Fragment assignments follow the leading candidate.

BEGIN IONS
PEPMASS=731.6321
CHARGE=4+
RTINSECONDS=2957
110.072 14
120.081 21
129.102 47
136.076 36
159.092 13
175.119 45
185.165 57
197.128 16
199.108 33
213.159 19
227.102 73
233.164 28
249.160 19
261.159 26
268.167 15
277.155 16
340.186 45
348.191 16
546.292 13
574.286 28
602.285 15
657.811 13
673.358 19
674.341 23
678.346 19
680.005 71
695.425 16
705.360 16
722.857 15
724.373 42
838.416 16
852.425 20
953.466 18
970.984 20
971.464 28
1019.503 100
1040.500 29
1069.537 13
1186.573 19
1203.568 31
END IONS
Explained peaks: 175.119 is y1 +R, 724.373 is y6, 838.416 is y7 +N, 970.984 is y16 2+, 1019.503 is y17 2+ +P, 680.005 is y17 3+, 678.346 is y23 4+, 213.159 is b2 +LV, 185.165 is a2, 268.167 is internal AVP, 340.186 is internal PEL, 348.191 is internal LYA, 574.286 is internal PELYA, 673.358 is internal PELYAV, 110.072 is Imm-H, 136.076 is Imm-Y
Assignment: LVPELYAVPPNKVDEEYKNPHTVDR at M+1, 90%
Modifications: none
Calculated mass: 2921.4923 Da
Explained intensity: 50%
Bonds covered: 6 of 24
Residues whose order the peaks leave open: L1-V2, P3-V8, P10-K18, P20-D24

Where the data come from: Material from Homo sapiens was analysed. Experimental condition: material: liver tissue; method: LC-MS/MS, Q Exactive HF. Digestion protease: trypsin. Peptide fragmentation: HCD.